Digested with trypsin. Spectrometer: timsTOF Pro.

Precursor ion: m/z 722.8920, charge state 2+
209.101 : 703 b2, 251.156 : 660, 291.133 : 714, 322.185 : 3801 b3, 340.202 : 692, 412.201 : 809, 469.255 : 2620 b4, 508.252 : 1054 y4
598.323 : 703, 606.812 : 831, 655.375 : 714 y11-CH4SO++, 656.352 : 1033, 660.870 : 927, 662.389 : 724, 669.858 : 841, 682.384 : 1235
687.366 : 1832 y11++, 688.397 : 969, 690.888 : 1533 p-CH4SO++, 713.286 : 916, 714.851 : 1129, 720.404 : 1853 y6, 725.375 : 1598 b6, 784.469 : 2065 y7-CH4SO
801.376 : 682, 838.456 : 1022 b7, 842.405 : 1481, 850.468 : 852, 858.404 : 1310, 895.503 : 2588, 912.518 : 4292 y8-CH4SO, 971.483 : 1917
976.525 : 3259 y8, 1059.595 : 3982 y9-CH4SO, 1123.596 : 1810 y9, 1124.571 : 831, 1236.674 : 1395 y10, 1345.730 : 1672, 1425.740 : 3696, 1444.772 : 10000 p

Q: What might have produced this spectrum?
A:
* AHLFQQLVSM(ox)VR [99%]

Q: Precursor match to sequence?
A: Referenced to the computed m/z of 722.8901, the error is +2.6 ppm.

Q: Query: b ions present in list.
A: b2, b3, b4, b6 and b7.